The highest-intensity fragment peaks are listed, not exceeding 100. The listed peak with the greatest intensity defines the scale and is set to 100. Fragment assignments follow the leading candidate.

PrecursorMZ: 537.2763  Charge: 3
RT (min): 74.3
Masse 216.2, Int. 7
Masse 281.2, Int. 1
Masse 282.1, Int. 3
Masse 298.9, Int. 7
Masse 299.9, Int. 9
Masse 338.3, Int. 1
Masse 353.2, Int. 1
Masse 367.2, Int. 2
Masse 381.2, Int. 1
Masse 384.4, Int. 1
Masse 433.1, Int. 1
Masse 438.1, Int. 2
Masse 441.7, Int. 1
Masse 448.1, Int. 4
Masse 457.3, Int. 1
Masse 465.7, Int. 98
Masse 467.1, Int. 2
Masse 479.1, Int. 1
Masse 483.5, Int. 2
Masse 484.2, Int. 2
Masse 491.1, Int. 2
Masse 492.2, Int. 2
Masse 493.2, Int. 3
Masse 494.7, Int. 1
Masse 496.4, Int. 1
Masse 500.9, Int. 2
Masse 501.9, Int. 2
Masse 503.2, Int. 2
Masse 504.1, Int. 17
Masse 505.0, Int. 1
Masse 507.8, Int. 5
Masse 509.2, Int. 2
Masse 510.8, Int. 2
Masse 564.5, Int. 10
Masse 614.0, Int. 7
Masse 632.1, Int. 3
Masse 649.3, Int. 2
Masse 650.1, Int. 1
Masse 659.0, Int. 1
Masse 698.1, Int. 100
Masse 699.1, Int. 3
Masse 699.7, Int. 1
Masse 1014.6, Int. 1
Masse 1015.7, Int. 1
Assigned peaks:
507.8,y8++
564.5,y9++ +I
614.0,y10++ +V
649.3,y11++ +A
698.1,y12++ +P
465.7,y12+++
216.2,b2+ +TN
483.5,b5+ +PAV
Peptide call: TNPAVIPIECHYPR [strong]
Mods: none; Error: -0.7 ppm; Matched intensity: 72%; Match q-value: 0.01; Observed mass: 1608.807 Da; Order taken from the database: T1-N2, P7-R14

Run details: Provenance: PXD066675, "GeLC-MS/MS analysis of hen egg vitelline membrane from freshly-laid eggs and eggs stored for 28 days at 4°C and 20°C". The sample was sourced from Gallus gallus. The study asks how the proteome of the hen egg vitelline membrane changes during 28 days of egg storage at 4 °C and at 20 °C. Membranes from freshly laid eggs and from stored eggs were pooled (six pools of four eggs per condition) and analysed by label-free GeLC-MS/MS in technical triplicate. Sample conditions: strain: Lohmann Tradition laying hens; material: egg vitelline membrane; time: 28 days storage; treatment: storage at 20 °C. The peptides come from proteins digested with trypsin. Measured on LTQ Orbitrap Velos. Fragment tolerance: 0.5 m/z.